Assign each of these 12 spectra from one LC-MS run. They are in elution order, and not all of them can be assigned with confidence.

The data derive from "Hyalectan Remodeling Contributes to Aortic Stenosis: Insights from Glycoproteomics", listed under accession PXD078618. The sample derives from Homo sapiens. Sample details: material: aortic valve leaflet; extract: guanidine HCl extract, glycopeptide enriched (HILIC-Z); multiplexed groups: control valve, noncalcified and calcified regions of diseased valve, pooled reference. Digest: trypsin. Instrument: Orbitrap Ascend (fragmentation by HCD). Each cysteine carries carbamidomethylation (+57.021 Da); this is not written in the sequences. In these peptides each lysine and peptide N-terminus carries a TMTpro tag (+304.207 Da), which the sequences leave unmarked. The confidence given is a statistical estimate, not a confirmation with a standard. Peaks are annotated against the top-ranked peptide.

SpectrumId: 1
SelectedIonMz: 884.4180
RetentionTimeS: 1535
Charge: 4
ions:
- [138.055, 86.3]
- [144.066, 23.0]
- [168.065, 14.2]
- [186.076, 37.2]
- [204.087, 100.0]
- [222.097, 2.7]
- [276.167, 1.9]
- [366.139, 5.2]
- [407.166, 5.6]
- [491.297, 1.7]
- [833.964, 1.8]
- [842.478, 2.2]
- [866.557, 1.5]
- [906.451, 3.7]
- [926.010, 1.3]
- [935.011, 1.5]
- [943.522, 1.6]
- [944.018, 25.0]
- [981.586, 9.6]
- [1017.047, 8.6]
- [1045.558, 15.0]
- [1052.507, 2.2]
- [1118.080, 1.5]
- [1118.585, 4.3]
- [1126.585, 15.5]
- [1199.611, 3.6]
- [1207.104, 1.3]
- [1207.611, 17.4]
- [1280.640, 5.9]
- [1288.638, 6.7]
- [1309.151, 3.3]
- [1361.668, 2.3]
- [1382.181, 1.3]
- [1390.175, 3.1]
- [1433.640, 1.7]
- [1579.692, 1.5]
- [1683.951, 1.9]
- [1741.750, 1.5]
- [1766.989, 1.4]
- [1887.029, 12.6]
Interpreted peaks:
ion	m/z
y(2) +TR	276.167
b(2) +KE	866.557
b(3) +D	981.586
b(3)^2	491.297
HexNAc fragment oxonium	138.055
HexNAc fragment oxonium	144.066
HexNAc-2H2O oxonium	168.065
HexNAc-H2O oxonium	186.076
HexNAc oxonium	204.087
HexHexNAc oxonium	366.139
Y0^2	842.478
Y1^2	944.018
Y1+Fuc^2	1017.047
Y2^2	1045.558
Y2+Fuc^2	1118.585
Y3^2	1126.585
Y4^2	1207.611
Y5^2	1288.638
Y0	1683.951
Y1	1887.029
Match: KEDALN(HexNAc6Hex3Fuc1)ETR
Conf.: 0.90
Mods: an N-glycan of composition HexNAc6Hex3Fuc1 on N6; Calculated mass: 3533.6375 Da; Intensity explained: 89%

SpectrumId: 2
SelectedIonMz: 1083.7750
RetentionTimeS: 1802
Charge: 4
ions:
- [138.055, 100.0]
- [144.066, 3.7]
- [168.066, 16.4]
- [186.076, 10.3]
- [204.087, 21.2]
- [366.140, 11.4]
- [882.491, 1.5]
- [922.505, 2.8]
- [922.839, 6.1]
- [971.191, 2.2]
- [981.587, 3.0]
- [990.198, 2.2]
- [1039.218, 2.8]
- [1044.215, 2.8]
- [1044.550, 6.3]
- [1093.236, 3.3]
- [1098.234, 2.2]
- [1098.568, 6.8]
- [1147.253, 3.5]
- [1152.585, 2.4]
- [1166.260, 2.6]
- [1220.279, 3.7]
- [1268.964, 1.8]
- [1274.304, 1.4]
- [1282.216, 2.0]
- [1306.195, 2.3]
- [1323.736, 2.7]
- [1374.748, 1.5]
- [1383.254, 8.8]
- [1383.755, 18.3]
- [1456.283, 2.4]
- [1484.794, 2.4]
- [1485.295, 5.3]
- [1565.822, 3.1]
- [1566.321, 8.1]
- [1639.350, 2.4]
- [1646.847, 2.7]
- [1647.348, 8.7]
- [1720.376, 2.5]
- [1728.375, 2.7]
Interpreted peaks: no assignments
Match: unassigned

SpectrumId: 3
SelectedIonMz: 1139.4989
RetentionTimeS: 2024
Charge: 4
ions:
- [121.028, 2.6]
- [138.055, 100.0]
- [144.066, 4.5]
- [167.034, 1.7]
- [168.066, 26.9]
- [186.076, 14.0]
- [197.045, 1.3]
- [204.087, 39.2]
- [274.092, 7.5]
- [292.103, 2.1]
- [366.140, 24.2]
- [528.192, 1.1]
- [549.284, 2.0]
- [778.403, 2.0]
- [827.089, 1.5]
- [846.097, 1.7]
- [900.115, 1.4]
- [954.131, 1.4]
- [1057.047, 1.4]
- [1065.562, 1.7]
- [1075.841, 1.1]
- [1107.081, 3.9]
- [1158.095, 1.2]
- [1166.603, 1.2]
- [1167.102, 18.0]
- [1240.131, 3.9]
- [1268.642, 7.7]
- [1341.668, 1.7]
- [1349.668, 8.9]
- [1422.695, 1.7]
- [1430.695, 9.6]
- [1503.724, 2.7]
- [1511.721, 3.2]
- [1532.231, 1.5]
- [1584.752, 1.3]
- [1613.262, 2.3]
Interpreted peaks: no assignments
Match: no peptide assigned

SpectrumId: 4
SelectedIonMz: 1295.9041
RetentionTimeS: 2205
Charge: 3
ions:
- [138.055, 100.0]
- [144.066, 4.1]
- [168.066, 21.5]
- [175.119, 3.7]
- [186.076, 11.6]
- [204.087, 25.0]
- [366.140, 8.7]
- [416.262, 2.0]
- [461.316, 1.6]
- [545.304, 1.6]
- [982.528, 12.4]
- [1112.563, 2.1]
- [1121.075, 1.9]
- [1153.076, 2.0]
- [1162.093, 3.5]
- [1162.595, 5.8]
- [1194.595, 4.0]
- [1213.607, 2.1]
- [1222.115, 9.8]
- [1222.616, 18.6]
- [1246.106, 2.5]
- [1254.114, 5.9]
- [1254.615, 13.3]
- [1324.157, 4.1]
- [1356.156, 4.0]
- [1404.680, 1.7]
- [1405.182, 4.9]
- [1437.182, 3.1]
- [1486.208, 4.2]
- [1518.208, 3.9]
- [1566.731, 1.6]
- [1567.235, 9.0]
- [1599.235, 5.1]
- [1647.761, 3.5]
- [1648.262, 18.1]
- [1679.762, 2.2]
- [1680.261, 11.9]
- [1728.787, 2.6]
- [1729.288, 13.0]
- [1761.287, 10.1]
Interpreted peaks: no assignments
Match: not identified

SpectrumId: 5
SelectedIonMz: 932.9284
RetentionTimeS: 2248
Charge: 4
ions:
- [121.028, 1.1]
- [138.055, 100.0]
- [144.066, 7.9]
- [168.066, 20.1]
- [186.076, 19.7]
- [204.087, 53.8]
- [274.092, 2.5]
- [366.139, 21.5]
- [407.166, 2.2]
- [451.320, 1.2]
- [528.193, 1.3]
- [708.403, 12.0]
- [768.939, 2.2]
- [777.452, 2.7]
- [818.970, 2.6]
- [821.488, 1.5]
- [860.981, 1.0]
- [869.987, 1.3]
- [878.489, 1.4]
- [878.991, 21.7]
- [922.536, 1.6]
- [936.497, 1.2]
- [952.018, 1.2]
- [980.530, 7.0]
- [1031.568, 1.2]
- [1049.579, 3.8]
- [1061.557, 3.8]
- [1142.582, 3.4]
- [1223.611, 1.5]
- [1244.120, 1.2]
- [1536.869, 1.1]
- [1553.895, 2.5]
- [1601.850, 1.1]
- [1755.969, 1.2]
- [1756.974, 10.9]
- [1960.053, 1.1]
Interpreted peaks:
ion	m/z
y(1) +K	451.320
y(3) +PC	708.403
y(4) +L	821.488
y(5) +T	922.536
HexNAc fragment oxonium	138.055
HexNAc fragment oxonium	144.066
HexNAc-2H2O oxonium	168.066
HexNAc-H2O oxonium	186.076
HexNAc oxonium	204.087
HexHexNAc oxonium	366.139
Hex2HexNAc oxonium	528.193
Y0^2	777.452
Y1^2	878.991
Y1+Fuc^2	952.018
Y2^2	980.530
Y3^2	1061.557
Y4^2	1142.582
Y5^2	1223.611
Y0	1553.895
Y1	1756.974
Y2	1960.053
Match: GGN(HexNAc6Hex5Fuc1)VTLPCK
Conf.: 0.90
Mods: an N-glycan of composition HexNAc6Hex5Fuc1 on N3; Calculated mass: 3727.6875 Da; Intensity explained: 92%

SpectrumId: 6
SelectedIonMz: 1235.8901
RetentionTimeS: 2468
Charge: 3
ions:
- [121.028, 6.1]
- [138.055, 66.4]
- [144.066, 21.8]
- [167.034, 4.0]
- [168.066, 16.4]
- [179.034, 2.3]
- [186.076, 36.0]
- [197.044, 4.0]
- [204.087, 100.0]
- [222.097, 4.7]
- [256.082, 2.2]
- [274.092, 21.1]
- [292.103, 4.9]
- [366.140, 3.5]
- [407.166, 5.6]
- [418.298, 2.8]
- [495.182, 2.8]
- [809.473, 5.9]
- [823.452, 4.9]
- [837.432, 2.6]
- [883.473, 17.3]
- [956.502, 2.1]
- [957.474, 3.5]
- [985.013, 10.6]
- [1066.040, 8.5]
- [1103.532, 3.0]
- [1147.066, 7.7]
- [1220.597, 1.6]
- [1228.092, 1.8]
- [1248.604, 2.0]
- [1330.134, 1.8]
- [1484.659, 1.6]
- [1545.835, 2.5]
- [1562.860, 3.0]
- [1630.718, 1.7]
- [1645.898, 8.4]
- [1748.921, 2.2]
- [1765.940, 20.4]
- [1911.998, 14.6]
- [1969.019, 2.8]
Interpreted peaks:
ion	m/z
b(1) +L	418.298
b(4) +YLD	809.473
HexNAc fragment oxonium	138.055
HexNAc fragment oxonium	144.066
HexNAc-2H2O oxonium	168.066
HexNAc-H2O oxonium	186.076
HexNAc oxonium	204.087
NeuAc-H2O oxonium	274.092
NeuAc oxonium	292.103
HexHexNAc oxonium	366.140
Y1^2	883.473
Y1+Fuc^2	956.502
Y2^2	985.013
Y3^2	1066.040
Y4^2	1147.066
Y5^2	1228.092
Y0	1562.860
Y1	1765.940
Y1+Fuc	1911.998
Y2	1969.019
Match: LYLDHNN(HexNAc6Hex3Fuc1NeuAc1)LTR selected as M+1
Conf.: 0.90
Mods: an N-glycan of composition HexNAc6Hex3Fuc1NeuAc1 on N7; Calculated mass: 3703.6418 Da; Intensity explained: 84%

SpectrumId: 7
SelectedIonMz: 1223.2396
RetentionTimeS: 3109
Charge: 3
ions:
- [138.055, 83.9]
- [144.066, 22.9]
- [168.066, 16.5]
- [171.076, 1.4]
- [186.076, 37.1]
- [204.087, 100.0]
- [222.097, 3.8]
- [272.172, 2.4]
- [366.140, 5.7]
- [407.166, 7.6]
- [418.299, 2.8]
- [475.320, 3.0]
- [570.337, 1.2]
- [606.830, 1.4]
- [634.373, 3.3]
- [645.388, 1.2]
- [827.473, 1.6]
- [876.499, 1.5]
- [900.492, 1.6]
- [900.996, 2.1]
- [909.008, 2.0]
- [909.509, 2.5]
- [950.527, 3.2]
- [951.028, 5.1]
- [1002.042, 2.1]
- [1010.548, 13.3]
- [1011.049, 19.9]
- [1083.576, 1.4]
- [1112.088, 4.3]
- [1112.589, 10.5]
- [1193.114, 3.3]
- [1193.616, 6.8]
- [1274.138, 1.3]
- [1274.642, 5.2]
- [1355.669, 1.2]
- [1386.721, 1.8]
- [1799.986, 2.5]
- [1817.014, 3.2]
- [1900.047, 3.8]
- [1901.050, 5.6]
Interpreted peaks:
ion	m/z
y(2) +PR	272.172
y(5) +ANI	570.337
y(8) +GSL	827.473
b(1) +I	418.299
b(3) +TD	634.373
b(5) +IE	876.499
HexNAc fragment oxonium	138.055
HexNAc fragment oxonium	144.066
HexNAc-2H2O oxonium	168.066
HexNAc-H2O oxonium	186.076
HexNAc oxonium	204.087
HexHexNAc oxonium	366.140
Y0^2	909.008
Y1^2	1010.548
Y1+Fuc^2	1083.576
Y2^2	1112.088
Y3^2	1193.114
Y4^2	1274.138
Y0	1817.014
Y0^2 iso1	909.509
Y1^2 iso1	1011.049
Y2^2 iso1	1112.589
Y3^2 iso1	1193.616
Match: ITDIEN(HexNAc6Hex3Fuc1)GSLANIPR
Conf.: 0.90
Mods: an N-glycan of composition HexNAc6Hex3Fuc1 on N6; Calculated mass: 3666.6941 Da; Intensity explained: 87%

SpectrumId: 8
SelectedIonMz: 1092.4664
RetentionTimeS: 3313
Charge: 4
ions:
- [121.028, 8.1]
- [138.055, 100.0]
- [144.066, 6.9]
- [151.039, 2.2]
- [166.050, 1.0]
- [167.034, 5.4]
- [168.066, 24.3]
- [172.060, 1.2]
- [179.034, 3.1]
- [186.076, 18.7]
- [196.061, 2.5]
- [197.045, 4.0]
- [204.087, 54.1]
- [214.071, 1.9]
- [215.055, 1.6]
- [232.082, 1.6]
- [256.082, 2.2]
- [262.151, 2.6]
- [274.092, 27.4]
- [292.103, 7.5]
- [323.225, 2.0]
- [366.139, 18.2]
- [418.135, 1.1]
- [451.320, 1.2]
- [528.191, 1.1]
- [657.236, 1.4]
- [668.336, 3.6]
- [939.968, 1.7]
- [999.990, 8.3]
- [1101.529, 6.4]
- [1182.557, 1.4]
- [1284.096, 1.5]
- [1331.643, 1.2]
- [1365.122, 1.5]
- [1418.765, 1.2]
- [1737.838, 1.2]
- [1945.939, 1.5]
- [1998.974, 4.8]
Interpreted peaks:
ion	m/z
y(2) +SR	262.151
y(6)	668.336
y(10)	1101.529
HexNAc fragment oxonium	138.055
HexNAc fragment oxonium	144.066
HexNAc-2H2O oxonium	168.066
HexNAc-H2O oxonium	186.076
HexNAc oxonium	204.087
NeuAc-H2O oxonium	274.092
NeuAc oxonium	292.103
HexHexNAc oxonium	366.139
Hex2HexNAc oxonium	528.191
HexHexNAcNeuAc oxonium	657.236
Y1^2	999.990
Y3^2	1182.557
Y1	1998.974
Match: FENQTGFPPPDSR with an N-glycan of about 2571 Da, composition not settled
Conf.: 0.90

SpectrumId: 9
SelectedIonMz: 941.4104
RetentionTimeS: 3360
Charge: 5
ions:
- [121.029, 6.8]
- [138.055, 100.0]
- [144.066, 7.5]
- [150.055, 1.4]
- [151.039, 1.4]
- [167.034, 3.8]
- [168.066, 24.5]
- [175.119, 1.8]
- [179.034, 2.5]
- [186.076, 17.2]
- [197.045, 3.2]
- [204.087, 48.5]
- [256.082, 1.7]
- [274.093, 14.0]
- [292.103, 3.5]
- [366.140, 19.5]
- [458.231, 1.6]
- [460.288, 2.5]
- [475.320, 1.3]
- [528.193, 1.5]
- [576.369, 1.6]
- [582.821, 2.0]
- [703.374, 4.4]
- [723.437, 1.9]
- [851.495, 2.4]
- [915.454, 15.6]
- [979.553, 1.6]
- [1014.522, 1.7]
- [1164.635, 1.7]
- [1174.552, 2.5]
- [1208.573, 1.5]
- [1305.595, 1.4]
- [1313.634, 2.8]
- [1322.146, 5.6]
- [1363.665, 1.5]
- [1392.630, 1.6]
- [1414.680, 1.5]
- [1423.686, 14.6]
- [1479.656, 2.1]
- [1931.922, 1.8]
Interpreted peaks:
ion	m/z
y(1) +R	175.119
y(4) +TAI	460.288
y(6) +QD	703.374
y(8) +PD	915.454
y(8)^2	458.231
y(9) +V	1014.522
y(10) +C	1174.552
y(11) +M	1305.595
y(12) +S	1392.630
y(13) +S	1479.656
b(2) +GL	475.320
b(3) +T	576.369
b(4) +F	723.437
b(5) +Q	851.495
b(6) +Q	979.553
b(8) +NA	1164.635
HexNAc fragment oxonium	138.055
HexNAc fragment oxonium	144.066
HexNAc-2H2O oxonium	168.066
HexNAc-H2O oxonium	186.076
HexNAc oxonium	204.087
NeuAc-H2O oxonium	274.093
NeuAc oxonium	292.103
HexHexNAc oxonium	366.140
Hex2HexNAc oxonium	528.193
Y0^2	1322.146
Y1^2	1423.686
Match: GLTFQQNASSMCVPDQDTAIR carrying about 2060 Da of N-glycan of unsettled composition
Conf.: 0.90

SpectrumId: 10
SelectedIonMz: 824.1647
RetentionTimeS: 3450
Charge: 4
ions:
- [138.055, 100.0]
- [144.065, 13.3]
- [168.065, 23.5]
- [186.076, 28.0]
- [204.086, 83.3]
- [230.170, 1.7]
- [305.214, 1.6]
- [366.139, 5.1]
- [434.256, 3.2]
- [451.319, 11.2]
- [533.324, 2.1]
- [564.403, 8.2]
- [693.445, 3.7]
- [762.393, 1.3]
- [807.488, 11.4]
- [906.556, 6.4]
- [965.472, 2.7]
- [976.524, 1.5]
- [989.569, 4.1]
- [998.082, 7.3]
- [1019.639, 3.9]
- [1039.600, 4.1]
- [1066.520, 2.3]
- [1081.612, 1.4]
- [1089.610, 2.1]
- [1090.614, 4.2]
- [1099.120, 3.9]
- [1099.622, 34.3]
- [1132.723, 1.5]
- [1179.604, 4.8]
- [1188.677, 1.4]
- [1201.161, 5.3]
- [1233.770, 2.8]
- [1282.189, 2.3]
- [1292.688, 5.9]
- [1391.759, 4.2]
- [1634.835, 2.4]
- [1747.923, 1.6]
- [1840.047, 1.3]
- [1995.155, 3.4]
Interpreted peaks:
ion	m/z
y(1) +K	451.319
y(2) +L	564.403
y(3) +E	693.445
y(4) +N	807.488
y(5) +V	906.556
y(6) +L	1019.639
y(7) +L	1132.723
y(8) +T	1233.770
b(1) +E	434.256
b(2) +V	533.324
b(4) +ND	762.393
b(6) +TL	976.524
b(7) +L	1089.610
b(8) +V	1188.677
HexNAc fragment oxonium	138.055
HexNAc fragment oxonium	144.065
HexNAc-2H2O oxonium	168.065
HexNAc-H2O oxonium	186.076
HexNAc oxonium	204.086
HexHexNAc oxonium	366.139
Y0^2	998.082
Y1^2	1099.622
Y2^2	1201.161
Y3^2	1282.189
Y0	1995.155
whole tag	305.214
Match: EVN(HexNAc4Hex3)DTLLVNELK
Conf.: 0.90
Mods: an N-glycan of composition HexNAc4Hex3 on N3; Calculated mass: 3292.6305 Da; Intensity explained: 89%

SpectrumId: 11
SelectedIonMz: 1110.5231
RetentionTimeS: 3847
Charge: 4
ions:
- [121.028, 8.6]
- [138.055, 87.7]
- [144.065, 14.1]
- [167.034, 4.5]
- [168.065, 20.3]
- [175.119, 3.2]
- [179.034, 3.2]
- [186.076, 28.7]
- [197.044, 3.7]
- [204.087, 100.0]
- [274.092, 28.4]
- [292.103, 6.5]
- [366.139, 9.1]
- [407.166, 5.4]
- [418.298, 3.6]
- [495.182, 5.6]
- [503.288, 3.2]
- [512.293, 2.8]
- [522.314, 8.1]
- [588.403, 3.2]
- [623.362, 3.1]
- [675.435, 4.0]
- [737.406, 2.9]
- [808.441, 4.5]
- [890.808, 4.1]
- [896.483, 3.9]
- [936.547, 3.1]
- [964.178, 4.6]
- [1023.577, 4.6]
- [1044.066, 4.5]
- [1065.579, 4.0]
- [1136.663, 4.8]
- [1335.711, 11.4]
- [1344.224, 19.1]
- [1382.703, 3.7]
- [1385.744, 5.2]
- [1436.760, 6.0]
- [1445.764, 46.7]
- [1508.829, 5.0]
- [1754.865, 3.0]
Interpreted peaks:
ion	m/z
y(1) +R	175.119
y(4) +PHL	522.314
y(5) +T	623.362
y(6) +N	737.406
y(7) +A	808.441
y(10) +GSL	1065.579
b(1) +L	418.298
b(3) +GL	588.403
b(4) +S	675.435
b(6) +FN	936.547
b(7) +S	1023.577
b(8) +I	1136.663
b(12)	1508.829
HexNAc fragment oxonium	138.055
HexNAc fragment oxonium	144.065
HexNAc-2H2O oxonium	168.065
HexNAc-H2O oxonium	186.076
HexNAc oxonium	204.087
NeuAc-H2O oxonium	274.092
NeuAc oxonium	292.103
HexHexNAc oxonium	366.139
Y0^3	896.483
Y1^3	964.178
Y0^2	1344.224
Y1^2	1445.764
Match: LGLSFNSISAVDNGSLANTPHLR carrying about 1752 Da of N-glycan of unsettled composition
Conf.: 0.90

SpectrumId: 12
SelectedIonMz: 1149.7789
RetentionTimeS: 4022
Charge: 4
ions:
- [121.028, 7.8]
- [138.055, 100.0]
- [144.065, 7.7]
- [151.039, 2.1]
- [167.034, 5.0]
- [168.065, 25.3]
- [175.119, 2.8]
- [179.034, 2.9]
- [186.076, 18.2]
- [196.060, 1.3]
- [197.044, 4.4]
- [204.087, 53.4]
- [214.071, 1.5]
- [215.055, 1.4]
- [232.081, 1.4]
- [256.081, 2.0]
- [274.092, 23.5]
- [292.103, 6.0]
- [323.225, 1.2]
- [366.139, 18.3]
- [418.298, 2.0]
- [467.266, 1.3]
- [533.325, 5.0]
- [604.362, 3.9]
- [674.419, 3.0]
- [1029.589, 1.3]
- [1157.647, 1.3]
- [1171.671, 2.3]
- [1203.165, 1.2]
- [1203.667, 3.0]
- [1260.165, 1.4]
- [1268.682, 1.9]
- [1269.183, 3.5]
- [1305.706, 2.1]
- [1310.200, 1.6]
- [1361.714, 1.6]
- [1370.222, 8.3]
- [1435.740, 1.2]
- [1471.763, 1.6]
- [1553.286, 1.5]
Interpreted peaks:
ion	m/z
y(1) +R	175.119
y(6)	674.419
b(1) +L	418.298
b(2) +D	533.325
b(3) +A	604.362
b(7)	1029.589
b(8) +Q	1157.647
y(12)-H2O	1361.714
HexNAc fragment oxonium	138.055
HexNAc fragment oxonium	144.065
HexNAc-2H2O oxonium	168.065
HexNAc-H2O oxonium	186.076
HexNAc oxonium	204.087
NeuAc-H2O oxonium	274.092
NeuAc oxonium	292.103
HexHexNAc oxonium	366.139
Y0^2	1268.682
Y1^2	1370.222
Y2^2	1471.763
Y0^2 iso1	1269.183
Match: LDAPTNLQFVNETDSTVLVR carrying about 2060 Da of N-glycan of unsettled composition
Conf.: 0.90